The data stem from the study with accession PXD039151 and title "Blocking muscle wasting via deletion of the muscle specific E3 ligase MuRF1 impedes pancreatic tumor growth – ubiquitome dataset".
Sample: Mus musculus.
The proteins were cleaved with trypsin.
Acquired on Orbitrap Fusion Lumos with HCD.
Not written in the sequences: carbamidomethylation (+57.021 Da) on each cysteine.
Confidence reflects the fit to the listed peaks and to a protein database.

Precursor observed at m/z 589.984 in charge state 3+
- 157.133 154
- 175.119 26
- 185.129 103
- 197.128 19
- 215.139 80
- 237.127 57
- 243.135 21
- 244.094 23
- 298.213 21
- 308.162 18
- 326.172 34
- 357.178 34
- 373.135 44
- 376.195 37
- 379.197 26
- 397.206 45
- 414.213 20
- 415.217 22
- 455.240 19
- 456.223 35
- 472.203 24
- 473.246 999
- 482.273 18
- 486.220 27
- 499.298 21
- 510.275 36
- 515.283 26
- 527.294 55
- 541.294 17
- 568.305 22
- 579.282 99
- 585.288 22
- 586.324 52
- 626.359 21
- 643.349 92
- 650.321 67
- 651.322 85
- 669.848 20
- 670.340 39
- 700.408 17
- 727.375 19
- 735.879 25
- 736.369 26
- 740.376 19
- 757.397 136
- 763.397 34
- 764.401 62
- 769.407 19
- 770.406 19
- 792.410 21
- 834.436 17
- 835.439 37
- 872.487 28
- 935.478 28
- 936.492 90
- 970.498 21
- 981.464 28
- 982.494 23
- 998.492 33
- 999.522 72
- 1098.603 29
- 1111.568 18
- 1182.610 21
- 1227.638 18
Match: ALIDQEVK[+114.0429]NGIPSNR
Confidence: confident
Bonds covered: 11 of 14 | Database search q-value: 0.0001 | Observed mass: 1766.930 Da | Residues whose order the peaks leave open: A1-L2, D4-Q5, S13-N14
What each peak is: y1 175.119 | y3 376.195 | y4 473.246 | y4 2+ 237.127 | y5 586.324 | y6 643.349 | y7 757.397 | y7 2+ 379.197 | y8 999.522 | y9 1098.603 | y10 1227.638 | y12 2+ 735.879 | y13 2+ 792.410 | b2 185.129 | b3 298.213 | b5 541.294 | b6 670.340 | b7 769.407 | b10 1182.610 | y4-H2O 455.240 | y4-NH3 456.223 | y7-NH3 740.376 | y8-NH3 982.494 | y11-NH3 2+ 669.848 | a2 157.133 | int DQ 244.094 | int IDQ 357.178 | int DQE 373.135 | int DQEV 472.203 | int IDQE 486.220 | int K[+114.0429]NGI 527.294 | b7 isotope 770.406
Another precursor seems to contribute: EITALAPSTM[+15.9949]K [z=2] - b2 243.135 | b4 415.217 | y5 579.282 | y6 650.321 | y7 763.397 | y8 834.436